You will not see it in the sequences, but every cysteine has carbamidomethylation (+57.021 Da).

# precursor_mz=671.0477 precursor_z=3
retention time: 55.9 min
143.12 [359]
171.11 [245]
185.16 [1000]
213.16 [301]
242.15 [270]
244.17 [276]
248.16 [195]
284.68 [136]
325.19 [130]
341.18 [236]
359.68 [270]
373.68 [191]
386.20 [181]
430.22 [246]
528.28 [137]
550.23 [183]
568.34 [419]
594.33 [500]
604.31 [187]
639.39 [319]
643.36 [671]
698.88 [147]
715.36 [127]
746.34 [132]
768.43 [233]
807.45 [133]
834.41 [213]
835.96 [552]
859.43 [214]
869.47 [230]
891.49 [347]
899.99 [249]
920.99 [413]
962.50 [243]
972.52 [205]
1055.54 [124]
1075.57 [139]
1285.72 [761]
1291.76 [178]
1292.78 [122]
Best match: VIQGSLQPIIKTEGPAMTK
Confidence: 0.99
Modified residues: none
Backbone bonds with an ion: 8 of 18
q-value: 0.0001
Source protein: Periostin (Postn, Q62009)
Protein positions: 686-704
Precursor neutral mass: 2010.121 Da
Peaks accounted for: 248.16: y(2); 604.31: y(6); 834.41: y(8); 962.50: y(9); 1285.72: y(12); 643.36: y(12)++; 807.45: y(15)++; 835.96: y(16)++; 899.99: y(17)++; 213.16: b(2); 698.88: y(13)-NH3++; 891.49: y(17)-NH3++; 185.16: a(2); 242.15: IQ internal; 386.20: IQGS internal

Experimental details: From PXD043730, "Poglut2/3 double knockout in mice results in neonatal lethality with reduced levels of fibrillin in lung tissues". The sample analysed here came from Mus musculus. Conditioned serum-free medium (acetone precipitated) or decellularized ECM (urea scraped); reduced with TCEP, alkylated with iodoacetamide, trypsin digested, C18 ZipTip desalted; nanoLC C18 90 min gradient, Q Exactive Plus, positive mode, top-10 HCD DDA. enzyme=trypsin. Precursors were fragmented using HCD.